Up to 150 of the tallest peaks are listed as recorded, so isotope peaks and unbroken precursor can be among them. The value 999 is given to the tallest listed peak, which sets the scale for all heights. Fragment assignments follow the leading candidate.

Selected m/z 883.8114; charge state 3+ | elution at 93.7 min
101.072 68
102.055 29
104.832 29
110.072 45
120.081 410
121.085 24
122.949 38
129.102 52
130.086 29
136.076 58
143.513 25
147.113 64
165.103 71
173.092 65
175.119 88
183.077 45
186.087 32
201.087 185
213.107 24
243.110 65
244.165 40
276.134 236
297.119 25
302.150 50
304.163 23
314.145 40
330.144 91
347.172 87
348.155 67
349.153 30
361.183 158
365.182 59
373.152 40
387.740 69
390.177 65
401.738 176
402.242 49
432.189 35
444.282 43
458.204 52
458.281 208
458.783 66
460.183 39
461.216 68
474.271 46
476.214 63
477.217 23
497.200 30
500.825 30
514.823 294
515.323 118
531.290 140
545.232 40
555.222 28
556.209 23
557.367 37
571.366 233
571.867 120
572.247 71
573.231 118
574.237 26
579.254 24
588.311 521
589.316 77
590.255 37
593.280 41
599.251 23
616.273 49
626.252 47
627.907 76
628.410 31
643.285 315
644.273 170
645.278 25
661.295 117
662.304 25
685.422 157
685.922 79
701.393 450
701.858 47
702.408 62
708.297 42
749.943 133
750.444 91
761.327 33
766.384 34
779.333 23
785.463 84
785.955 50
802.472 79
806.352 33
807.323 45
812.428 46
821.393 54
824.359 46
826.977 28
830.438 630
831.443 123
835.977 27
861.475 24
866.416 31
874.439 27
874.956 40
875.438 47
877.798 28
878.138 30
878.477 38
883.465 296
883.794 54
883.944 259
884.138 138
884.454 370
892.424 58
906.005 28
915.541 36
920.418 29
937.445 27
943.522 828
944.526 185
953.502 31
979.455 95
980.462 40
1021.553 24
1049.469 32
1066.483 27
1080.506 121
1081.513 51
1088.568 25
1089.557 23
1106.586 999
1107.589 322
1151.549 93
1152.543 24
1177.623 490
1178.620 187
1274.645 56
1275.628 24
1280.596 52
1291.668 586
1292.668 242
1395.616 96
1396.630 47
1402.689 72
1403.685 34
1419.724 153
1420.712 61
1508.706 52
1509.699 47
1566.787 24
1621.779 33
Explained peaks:
m/z 101.072: immonium Q
m/z 102.055: immonium E
m/z 110.072: immonium H
m/z 129.102: y(1)-H2O
m/z 130.086: y(1)-NH3
m/z 147.113: y(1)
m/z 173.092: y(3)-H2O²⁺
m/z 401.738: b(7)²⁺
m/z 402.242: b(7)²⁺ iso1
m/z 458.281: b(8)²⁺
m/z 458.783: b(8)²⁺ iso1
m/z 514.823: b(9)²⁺
m/z 515.323: b(9)²⁺ iso1
m/z 571.366: b(10)²⁺
m/z 571.867: b(10)²⁺ iso1
m/z 593.280: y(5)
m/z 627.907: b(11)²⁺
m/z 628.410: b(11)²⁺ iso1
m/z 685.422: b(12)²⁺
m/z 685.922: b(12)²⁺ iso1
m/z 708.297: y(6)
m/z 749.943: b(13)²⁺
m/z 750.444: b(13)²⁺ iso1
m/z 785.463: b(14)²⁺
m/z 802.472: b(7)
m/z 821.393: y(7)
m/z 826.977: b(15)-H2O²⁺
m/z 835.977: b(15)²⁺
m/z 877.798: precursor-H2O³⁺
m/z 878.138: precursor-H2O³⁺ iso1
m/z 878.477: precursor-H2O³⁺ iso2
m/z 892.424: y(8)
m/z 906.005: b(17)-H2O²⁺
m/z 979.455: y(9)
m/z 980.462: y(9) iso1
m/z 1080.506: y(10)
m/z 1081.513: y(10) iso1
m/z 1151.549: y(11)
m/z 1152.543: y(11) iso1
m/z 1280.596: y(12)
m/z 1395.616: y(13)
m/z 1396.630: y(13) iso1
m/z 1508.706: y(14)
m/z 1509.699: y(14) iso1
m/z 1621.779: y(15)
Putative peptide: ALVRQPHILLLDEATSALDTESEK
Probability correct: 99%
Next best: none close
PTMs: none; Calculated mass: 2648.4021 Da; Observed mass: 2648.412 Da
Likely co-fragmented peptide: EAFQNAYLELGGLGER, 2+, precursor 883.94. Ions: y(1) 175.119, b(2) 201.087, y(2) 304.163, b(3) 348.155, y(3) 361.183, y(4) 474.271, b(4) 476.214, y(5) 531.290, y(6) 588.311, b(5) 590.255, b(6) 661.295, y(7) 701.393, b(7) 824.359, y(8) 830.438, b(8) 937.445, y(9) 943.522, b(9) 1066.483, y(10) 1106.586, y(11) 1177.623, y(12) 1291.668, y(13) 1419.724, y(14) 1566.787

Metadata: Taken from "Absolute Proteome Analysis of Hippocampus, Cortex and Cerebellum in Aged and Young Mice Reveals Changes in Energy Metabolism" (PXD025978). The sample analysed here came from Mus musculus. Recorded for this sample: strain: C57BL/10J; extract: SDS lysate, MED FASP LysC and trypsin digest. Digestion protease: trypsin. Mass spectrometer: Q Exactive HF. Fragmentation method: HCD.